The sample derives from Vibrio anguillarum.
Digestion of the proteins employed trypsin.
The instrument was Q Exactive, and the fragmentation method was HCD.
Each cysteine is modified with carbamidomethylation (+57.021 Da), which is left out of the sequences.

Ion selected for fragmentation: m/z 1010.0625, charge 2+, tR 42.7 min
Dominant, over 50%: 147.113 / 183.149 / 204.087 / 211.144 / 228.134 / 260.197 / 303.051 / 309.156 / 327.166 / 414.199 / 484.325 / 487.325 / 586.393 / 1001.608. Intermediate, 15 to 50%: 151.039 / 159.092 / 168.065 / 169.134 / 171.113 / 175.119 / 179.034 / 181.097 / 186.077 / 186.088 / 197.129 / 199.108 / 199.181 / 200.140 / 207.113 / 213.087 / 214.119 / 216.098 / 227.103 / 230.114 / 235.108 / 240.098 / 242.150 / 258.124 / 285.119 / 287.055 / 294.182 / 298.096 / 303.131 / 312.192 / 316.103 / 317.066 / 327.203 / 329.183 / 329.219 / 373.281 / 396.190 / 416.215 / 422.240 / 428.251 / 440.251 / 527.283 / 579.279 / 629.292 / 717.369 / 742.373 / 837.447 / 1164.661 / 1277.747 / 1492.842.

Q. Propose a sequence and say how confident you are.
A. LPTQSSQLYSTNIVNLLK
Confidence: confident

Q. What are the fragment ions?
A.
| m/z | ion |
|---|---|
| 487.325 | y4 |
| 260.197 | y2 |
| 327.166 | int. PTQ |
| 183.149 | a2 |
| 147.113 | y1 |
| 309.156 | int. PTQ-H2O |
| 211.144 | b2 |
| 414.199 | int. PTQS |
| 586.393 | y5 |
| 1001.608 | y9 |
| 1164.661 | y10 |
| 416.215 | int. SSQL |
| 440.251 | b4 |
| 329.183 | int. SQL |
| 373.281 | y3 |
| 327.203 | int. NIV |
| 312.192 | b3 |
| 294.182 | b3-H2O |
| 742.373 | b7 |
| 527.283 | b5 |
| 1277.747 | y11 |
| 303.131 | int. QSS |
| 285.119 | int. QSS-H2O |
| 422.240 | b4-H2O |
| 837.447 | b8-H2O |
| 629.292 | int. PTQSSQ |
| 428.251 | int. TNIV |
| 1492.842 | y13 |

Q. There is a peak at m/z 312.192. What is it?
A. m/z 312.192 is due to b3, that is, the first 3 residues (LPT), charge 1+.

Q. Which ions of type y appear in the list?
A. y1, y2, y3, y4, y5, y9, y10, y11 and y13.